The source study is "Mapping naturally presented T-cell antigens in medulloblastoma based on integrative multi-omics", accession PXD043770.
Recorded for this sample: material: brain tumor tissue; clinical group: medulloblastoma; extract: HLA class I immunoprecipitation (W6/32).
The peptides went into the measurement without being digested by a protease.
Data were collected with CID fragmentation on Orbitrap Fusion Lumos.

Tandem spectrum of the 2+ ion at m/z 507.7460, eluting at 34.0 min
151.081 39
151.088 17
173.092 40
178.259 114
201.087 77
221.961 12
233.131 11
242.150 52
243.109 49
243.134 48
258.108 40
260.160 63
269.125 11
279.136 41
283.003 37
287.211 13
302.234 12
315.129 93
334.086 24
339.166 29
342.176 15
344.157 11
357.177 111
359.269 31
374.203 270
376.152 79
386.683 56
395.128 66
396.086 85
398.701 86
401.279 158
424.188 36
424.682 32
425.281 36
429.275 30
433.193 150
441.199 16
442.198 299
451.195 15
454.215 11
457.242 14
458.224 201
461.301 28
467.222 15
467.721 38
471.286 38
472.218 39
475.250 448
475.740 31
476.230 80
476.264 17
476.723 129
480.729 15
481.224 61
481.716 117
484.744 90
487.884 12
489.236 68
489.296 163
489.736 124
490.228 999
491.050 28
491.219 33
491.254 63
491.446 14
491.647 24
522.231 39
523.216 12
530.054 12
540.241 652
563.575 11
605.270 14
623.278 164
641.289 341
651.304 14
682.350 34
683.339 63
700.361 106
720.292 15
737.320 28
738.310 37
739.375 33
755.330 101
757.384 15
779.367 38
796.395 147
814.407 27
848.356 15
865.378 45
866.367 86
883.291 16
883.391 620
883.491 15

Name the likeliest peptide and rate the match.
AEGGPQTNQL
ID confidence: very high

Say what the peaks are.
a2: 173.092
b2: 201.087
y2-H2O: 242.150
internal-NQ: 243.109
y2-NH3: 243.134
b3: 258.108
y2: 260.160
b4: 315.129
internal-QTN: 344.157
y3-NH3: 357.177
y3: 374.203
y4-H2O: 457.242
y4-NH3: 458.224
internal-QTNQ: 472.218
y4: 475.250
b6-H2O: 522.231
b6-NH3: 523.216
b6: 540.241
b7-H2O: 623.278
b7: 641.289
y6-H2O: 682.350
y6-NH3: 683.339
y6: 700.361
b8-H2O: 737.320
b8-NH3: 738.310
y7-H2O: 739.375
b8: 755.330
y7: 757.384
y8-H2O: 796.395
y8: 814.407
b9-H2O: 865.378
b9-NH3: 866.367
b9: 883.391

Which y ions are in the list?
y2, y3, y4, y6, y7 and y8.

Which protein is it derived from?
Zinc finger and BTB domain-containing protein 20 (ZBTB20, Q9HC78), residues 417 to 426.